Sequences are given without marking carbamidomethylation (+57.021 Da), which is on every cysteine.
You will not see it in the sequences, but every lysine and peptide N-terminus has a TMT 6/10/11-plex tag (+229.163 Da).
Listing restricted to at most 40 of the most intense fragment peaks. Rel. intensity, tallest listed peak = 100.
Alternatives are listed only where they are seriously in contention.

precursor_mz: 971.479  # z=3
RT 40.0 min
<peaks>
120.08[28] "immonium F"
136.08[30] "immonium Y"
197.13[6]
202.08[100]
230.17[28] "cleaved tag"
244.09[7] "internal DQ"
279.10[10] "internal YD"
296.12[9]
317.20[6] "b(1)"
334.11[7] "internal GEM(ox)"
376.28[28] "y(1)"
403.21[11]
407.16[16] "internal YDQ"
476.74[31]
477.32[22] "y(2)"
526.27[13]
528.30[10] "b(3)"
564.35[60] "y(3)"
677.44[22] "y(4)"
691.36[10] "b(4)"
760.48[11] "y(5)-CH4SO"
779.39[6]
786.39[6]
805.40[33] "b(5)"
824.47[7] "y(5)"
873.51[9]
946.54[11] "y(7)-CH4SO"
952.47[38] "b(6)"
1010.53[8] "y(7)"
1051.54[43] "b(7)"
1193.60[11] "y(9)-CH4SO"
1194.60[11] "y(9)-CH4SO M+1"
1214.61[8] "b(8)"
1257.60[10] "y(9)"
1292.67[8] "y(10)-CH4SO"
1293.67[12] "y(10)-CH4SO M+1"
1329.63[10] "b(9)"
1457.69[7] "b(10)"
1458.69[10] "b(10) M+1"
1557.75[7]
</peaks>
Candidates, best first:
  SPNYNFVYDQVVSCGEM(ox)ISTK (confidence 0.99)
Modifications: oxidation on M17
Chemical formula: C122[13C]8H200N28[15N]2O41S2
Share of listed intensity explained: 73%
Bonds covered: 16 of 20
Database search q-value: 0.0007
Order taken from the database: P2-N3, S13-C14, G15-E16

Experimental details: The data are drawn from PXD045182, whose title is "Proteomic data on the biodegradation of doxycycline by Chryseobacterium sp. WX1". Source species: Chryseobacterium sp. P567. Sample conditions: strain: WX1; material: cells; time: 24 h; medium: doxycycline degradation medium. The protein sample was treated with trypsin for digestion. Setup: Orbitrap Exploris 480, HCD.